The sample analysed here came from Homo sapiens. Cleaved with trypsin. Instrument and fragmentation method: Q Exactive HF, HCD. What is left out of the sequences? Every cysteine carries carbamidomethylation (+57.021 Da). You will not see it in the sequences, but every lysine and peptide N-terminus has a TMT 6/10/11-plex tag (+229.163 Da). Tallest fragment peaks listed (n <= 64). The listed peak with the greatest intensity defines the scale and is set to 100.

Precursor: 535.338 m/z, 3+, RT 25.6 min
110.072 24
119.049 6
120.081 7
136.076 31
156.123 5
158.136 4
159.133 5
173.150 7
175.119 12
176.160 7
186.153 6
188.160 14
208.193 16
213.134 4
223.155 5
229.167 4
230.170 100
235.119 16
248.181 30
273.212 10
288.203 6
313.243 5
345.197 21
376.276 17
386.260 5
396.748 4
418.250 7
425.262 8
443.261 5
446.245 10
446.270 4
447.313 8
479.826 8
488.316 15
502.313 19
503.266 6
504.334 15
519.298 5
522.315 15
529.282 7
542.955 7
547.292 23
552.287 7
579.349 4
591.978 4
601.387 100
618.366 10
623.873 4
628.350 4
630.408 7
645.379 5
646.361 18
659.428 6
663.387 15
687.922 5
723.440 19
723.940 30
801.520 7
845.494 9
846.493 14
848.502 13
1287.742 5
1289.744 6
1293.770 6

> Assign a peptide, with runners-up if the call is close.
1. DTTVKPGAK (confidence 0.99)

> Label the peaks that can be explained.
376.28 y1, 447.31 y2, 504.33 y3, 601.39 y4, 479.83 y5 2+, 630.41 y8 2+, 345.20 b1, 446.25 b2, 547.29 b3, 646.36 b4, 502.31 b5 2+, 579.35 b7 2+, 529.28 b3-H2O, 628.35 b4-H2O, 418.25 a2, 519.30 a3, 618.37 a4, 659.43 int TTVK, 230.17 tag ion

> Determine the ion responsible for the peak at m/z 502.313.
At m/z 502.313: b5 2+, corresponding to the first 5 residues (DTTVK), charge 2+.

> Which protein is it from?
Anterior gradient protein 2 homolog (AGR2, O95994), residues 22 to 30.

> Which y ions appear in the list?
y1, y2, y3, y4, y5 and y8.

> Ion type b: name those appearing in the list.
b1, b2, b3, b4, b5 and b7.